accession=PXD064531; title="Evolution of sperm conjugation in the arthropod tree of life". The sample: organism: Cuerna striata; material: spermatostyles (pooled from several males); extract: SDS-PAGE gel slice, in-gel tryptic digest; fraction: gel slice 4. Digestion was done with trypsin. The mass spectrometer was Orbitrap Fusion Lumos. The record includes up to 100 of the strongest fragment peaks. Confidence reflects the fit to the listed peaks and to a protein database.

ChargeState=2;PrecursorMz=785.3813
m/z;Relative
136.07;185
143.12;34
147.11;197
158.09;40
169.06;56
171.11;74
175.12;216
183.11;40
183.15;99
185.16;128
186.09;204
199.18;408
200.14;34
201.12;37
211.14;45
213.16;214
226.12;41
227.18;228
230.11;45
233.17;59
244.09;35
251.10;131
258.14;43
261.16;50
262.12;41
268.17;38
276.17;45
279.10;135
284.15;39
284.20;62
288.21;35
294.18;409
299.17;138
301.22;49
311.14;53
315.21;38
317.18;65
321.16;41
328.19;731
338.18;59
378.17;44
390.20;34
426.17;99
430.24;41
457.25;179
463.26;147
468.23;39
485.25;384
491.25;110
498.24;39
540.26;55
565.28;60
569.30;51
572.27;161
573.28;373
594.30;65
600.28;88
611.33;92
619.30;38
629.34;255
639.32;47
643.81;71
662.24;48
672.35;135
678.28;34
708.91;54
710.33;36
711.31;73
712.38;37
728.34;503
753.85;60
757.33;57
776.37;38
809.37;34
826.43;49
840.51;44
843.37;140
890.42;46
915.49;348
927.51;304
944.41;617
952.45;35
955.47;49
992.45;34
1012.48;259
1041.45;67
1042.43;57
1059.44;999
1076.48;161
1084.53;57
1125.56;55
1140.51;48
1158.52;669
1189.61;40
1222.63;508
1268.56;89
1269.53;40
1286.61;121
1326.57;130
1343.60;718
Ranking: {"LLGQVDTDQDFYR": "very strong"}
Mods: none | Elemental formula: C69H104N18O24 | Monoisotopic mass: 1568.7471 Da | Error: +0.6 ppm | Share of listed intensity explained: 46% | Bond coverage: 11 of 12 | Order not fixed by the main ion series: none
Peak assignments: {"internal LG-CO": 143.12, "y1-NH3": 158.09, "internal LG": 171.11, "y1": 175.12, "internal GQ": 186.09, "a2": 199.18, "b2": 227.18, "internal DQ": 244.09, "b3": 284.20, "internal LGQ": 299.17, "internal FY": 311.14, "y2-NH3": 321.16, "y2": 338.18, "internal DFY": 426.17, "y3-NH3": 468.23, "y3": 485.25, "y4": 600.28, "y5-H2O": 710.33, "y5-NH3": 711.31, "y5": 728.34, "parent-H2O++": 776.37, "y6": 843.37, "y7": 944.41, "y8-H2O": 1041.45, "y8-NH3": 1042.43, "y8": 1059.44, "y9-H2O": 1140.51, "y9": 1158.52, "y10-H2O": 1268.56, "y10-NH3": 1269.53, "y11-NH3": 1326.57, "y11": 1343.60}